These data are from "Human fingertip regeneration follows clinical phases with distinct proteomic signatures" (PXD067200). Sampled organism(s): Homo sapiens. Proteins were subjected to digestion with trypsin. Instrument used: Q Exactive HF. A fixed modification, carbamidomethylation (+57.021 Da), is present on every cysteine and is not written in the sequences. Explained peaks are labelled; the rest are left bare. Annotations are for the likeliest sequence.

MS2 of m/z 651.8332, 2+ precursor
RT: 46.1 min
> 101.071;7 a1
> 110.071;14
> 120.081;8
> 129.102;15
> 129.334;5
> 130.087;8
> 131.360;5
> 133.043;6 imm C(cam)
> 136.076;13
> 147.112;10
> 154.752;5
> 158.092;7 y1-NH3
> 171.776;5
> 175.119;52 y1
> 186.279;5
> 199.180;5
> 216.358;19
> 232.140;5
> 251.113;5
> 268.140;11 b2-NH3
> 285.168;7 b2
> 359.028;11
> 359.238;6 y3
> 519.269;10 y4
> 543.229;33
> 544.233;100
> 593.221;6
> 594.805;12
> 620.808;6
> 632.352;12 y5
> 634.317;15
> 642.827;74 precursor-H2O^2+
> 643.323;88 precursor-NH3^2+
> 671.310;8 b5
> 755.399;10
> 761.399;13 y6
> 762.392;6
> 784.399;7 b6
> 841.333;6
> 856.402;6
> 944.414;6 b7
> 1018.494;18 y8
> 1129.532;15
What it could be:
#1 QRQEELCLAR	0.99
Mods: only the fixed ones | Chemical formula: C52H91N19O18S | Theoretical neutral mass: 1301.6510 Da | Precursor error: +0.6 ppm | Backbone bonds with an ion: 6 of 9 | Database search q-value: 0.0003 | Measured neutral mass: 1301.652 Da | Residues the ladder does not order: Q1-R2, Q3-E4, L8-A9